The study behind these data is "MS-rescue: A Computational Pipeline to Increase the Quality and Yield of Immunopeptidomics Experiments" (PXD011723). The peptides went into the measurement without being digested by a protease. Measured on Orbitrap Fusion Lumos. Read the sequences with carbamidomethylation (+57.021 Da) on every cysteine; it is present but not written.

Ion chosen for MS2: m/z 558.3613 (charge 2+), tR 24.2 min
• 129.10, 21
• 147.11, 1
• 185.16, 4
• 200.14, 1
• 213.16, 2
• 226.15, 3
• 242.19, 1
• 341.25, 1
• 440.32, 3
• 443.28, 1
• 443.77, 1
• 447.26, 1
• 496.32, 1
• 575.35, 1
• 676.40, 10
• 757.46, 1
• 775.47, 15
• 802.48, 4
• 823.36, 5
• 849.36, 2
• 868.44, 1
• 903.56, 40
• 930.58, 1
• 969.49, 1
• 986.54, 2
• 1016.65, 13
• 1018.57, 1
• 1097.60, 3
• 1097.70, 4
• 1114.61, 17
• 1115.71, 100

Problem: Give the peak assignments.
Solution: 1115.71 (precursor) | 903.56 (y9) | 129.10 (y1-H2O) | 775.47 (y8) | 1016.65 (y10) | 676.40 (y7) | 185.16 (a2) | 440.32 (b4) | 213.16 (b2) | 757.46 (y8-H2O) | 447.26 (y5) | 443.77 (y9-NH3^2) | 147.11 (y1) | 341.25 (b3) | 575.35 (y6) | 443.28 (y9-H2O^2)

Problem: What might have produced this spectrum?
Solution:
- VLKVTKAAGTK: very high

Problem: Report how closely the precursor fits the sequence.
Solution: Since the calculated m/z is 558.3610, the error works out to +0.6 ppm.

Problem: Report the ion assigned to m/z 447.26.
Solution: m/z 447.26 represents y5, namely the last 5 residues (AAGTK), charge 1+.

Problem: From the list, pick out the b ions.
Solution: b2, b3 and b4.

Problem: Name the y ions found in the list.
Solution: y1, y5, y6, y7, y8, y9 and y10.